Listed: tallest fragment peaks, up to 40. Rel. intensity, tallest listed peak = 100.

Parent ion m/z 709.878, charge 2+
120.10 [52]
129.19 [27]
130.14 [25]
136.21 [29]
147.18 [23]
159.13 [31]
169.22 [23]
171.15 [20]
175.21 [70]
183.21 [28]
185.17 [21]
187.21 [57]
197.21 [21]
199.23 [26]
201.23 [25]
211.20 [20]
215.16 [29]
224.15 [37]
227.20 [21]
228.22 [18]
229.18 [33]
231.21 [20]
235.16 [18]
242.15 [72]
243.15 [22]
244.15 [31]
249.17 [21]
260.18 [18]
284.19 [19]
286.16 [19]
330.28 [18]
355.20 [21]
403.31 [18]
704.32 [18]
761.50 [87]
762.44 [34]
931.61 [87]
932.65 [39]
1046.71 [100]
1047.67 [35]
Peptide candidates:
1) ASTIDGLGSTILDR [high]
Chemical formula: C59H103N17O23
Calculated monoisotopic mass: 1417.7413 Da
Organism: Apis mellifera
Neutral mass: 1417.741 Da
Peak identities: 1046.71 is y10, 931.61 is y9, 761.50 is y7, 242.15 is b3-18, 175.21 is y1, 932.65 is y9 isotope, 1047.67 is y10 isotope, 762.44 is y7 isotope, 159.13 is b2, 355.20 is b4-18, 704.32 is y6, 403.31 is y3, 260.18 is b3

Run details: Sample origin: Apis mellifera. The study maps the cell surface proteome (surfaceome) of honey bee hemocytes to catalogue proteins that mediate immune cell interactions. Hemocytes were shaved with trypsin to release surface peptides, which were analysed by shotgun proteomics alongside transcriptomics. Conditions of this sample: material: hemocytes; extract: cell-surface tryptic shaving peptides. Protease: trypsin. MS instrument: Orbitrap Exploris 240 | fragmentation: HCD. The fragment scans are low resolution (about ±0.5 m/z).